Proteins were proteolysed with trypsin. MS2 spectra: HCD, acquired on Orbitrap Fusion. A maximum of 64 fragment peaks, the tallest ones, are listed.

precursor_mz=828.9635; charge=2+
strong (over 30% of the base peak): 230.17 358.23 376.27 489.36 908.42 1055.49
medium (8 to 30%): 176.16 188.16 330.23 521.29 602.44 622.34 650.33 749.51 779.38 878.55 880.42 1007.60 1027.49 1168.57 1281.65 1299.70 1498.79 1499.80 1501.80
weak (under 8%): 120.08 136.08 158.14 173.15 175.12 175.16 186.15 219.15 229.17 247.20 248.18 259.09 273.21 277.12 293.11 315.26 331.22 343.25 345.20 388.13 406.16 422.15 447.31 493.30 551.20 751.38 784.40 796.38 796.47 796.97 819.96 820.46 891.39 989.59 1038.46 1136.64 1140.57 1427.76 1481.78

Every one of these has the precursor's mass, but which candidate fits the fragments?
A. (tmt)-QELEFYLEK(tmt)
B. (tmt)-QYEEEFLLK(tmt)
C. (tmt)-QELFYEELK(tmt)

B, namely (tmt)-QYEEEFLLK(tmt).

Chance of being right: 99%
What each peak is:
376.27 y1
489.36 y2
602.44 y3
749.51 y4
878.55 y5
1007.60 y6
1136.64 y7
1299.70 y8
358.23 b1
521.29 b2
650.33 b3
779.38 b4
908.42 b5
1055.49 b6
1168.57 b7
1281.65 b8
989.59 y6-H2O
891.39 b5-NH3
1038.46 b6-NH3
330.23 a1
493.30 a2
622.34 a3
751.38 a4
880.42 a5
1027.49 a6
1140.57 a7
819.96 precursor-H2O++
820.46 precursor-NH3++
259.09 int(EE)
277.12 int(EF)
293.11 int(YE)
388.13 int(EEE)
406.16 int(EEF)
422.15 int(YEE)
551.20 int(YEEE)
120.08 imm F
136.08 imm Y
230.17 cleaved tag